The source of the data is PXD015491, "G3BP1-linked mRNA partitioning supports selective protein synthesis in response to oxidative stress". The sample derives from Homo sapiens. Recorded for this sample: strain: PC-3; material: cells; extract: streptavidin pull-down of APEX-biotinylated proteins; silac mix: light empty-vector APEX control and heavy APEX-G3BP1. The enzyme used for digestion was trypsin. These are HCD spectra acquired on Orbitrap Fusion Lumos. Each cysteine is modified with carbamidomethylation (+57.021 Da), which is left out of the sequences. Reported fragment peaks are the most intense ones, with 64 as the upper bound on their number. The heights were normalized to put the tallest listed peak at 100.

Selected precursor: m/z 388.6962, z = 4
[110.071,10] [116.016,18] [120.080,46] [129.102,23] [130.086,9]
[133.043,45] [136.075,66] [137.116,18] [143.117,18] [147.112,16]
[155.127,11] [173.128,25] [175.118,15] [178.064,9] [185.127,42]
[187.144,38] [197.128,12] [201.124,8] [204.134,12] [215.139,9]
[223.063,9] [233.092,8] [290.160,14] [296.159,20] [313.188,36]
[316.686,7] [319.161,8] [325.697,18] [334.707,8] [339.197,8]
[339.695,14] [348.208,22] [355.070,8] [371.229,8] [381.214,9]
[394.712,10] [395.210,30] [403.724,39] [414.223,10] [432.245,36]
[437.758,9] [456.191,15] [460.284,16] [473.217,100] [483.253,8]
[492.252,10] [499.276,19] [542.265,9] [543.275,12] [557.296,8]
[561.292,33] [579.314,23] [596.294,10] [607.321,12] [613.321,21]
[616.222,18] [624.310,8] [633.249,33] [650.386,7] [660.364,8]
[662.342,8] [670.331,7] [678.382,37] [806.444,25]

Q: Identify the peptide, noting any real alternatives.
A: K[+8.0142]GTHFVQLCCQR[+10.0083], probability 0.99

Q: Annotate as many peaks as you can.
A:
185.127	y1
313.188	y2
473.217	y3
633.249	y4
432.245	b4
579.314	b5
290.160	b5²⁺
678.382	b6
339.695	b6²⁺
806.444	b7
403.724	b7²⁺
296.159	y2-NH3
456.191	y3-NH3
616.222	y4-NH3
395.210	b7-NH3²⁺
650.386	a6
110.071	imm H
120.080	imm F
133.043	imm C(cam)

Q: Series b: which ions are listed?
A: b4, b5, b6 and b7.

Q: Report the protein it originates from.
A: Methylcrotonoyl-CoA carboxylase beta chain, mitochondrial (MCCC2, Q9HCC0), residues 383 to 394.

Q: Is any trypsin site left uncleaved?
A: The peptide contains none.

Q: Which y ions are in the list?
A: y1, y2, y3 and y4.